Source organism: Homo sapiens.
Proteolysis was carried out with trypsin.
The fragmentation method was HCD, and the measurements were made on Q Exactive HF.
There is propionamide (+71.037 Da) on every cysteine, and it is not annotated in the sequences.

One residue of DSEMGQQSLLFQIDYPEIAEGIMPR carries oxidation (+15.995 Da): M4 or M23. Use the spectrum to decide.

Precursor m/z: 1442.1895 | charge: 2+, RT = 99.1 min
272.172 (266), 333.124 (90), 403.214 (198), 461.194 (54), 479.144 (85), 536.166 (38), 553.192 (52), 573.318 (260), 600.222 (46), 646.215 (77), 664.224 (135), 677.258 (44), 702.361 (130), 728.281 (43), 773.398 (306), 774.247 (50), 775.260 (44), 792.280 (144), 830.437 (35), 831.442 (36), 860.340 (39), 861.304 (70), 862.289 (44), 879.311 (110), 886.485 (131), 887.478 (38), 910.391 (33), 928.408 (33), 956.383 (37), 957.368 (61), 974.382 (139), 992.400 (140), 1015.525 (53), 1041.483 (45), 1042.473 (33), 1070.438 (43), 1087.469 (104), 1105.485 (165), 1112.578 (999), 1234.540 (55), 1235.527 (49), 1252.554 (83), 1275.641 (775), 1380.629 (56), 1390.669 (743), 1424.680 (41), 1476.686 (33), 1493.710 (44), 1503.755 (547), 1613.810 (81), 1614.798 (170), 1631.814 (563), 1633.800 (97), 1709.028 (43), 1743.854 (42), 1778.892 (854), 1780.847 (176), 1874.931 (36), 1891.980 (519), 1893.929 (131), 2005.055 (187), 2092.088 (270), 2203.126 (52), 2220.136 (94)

Result: site M4, DSEM(ox)GQQSLLFQIDYPEIAEGIMPR. Ion(s) y_10 at 1112.578, y_11 at 1275.641 and y_15 at 1778.892: match for M4, no match for M23.

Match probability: 0.99
Fragment ions: 1112.578 y_10; 1778.892 y_15; 1275.641 y_11; 1390.669 y_12; 1631.814 y_14; 1503.755 y_13; 1891.980 y_16; 773.398 y_7; 2092.088 y_18; 272.172 y_2; 573.318 y_5; 403.214 y_3; 2005.055 y_17; 1614.798 y_14-NH3; 1105.485 b_10; 792.280 b_7; 992.400 b_9; 974.382 b_9-H2O; 664.224 b_6; 886.485 y_8; 702.361 y_6; 879.311 b_8; 1087.469 b_10-H2O; 2220.136 y_19; 333.124 internal M(ox)GQ; 479.144 b_4; 1252.554 b_11; 1613.810 y_14-H2O; 646.215 b_6-H2O; 861.304 b_8-H2O; 1234.540 b_11-H2O; 1015.525 y_9; 2203.126 y_19-NH3; 1235.527 b_11-NH3; 1041.483 b_10-CH4SO; 862.289 b_8-NH3; 775.260 b_7-NH3; 728.281 b_7-CH4SO; 536.166 b_5; 1874.931 y_16-NH3; 928.408 b_9-CH4SO